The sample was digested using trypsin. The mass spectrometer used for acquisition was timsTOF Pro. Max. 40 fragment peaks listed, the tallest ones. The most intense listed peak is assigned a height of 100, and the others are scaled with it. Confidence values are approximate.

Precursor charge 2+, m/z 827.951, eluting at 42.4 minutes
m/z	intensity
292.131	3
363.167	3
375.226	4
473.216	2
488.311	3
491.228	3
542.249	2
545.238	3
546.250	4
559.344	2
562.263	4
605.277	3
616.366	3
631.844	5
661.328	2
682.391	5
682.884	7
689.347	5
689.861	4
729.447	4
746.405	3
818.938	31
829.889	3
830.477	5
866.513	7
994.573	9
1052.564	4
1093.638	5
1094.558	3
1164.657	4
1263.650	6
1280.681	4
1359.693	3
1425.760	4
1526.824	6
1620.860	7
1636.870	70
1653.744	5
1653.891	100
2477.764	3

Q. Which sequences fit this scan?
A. QYAQAVQHLGAIVEK
How sure: 99%
Next best: none close

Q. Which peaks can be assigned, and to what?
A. y3 (375.226) | y4 (488.311) | y5 (559.344) | y6 (616.366) | y7 (729.447) | y8 (866.513) | y9 (994.573) | y10 (1093.638) | y11 (1164.657) | y13 2+ (682.391) | y14 (1526.824) | b2 (292.131) | b3 (363.167) | b4 (491.228) | b5 (562.263) | b6 (661.328) | b12 (1280.681) | b4-H2O (473.216) | b5-NH3 (545.238) | b12-NH3 (1263.650) | b12-H2O 2+ (631.844) | precursor-H2O 2+ (818.938)

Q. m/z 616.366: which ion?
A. m/z 616.366 is y6: the last 6 residues (GAIVEK), charge 1+.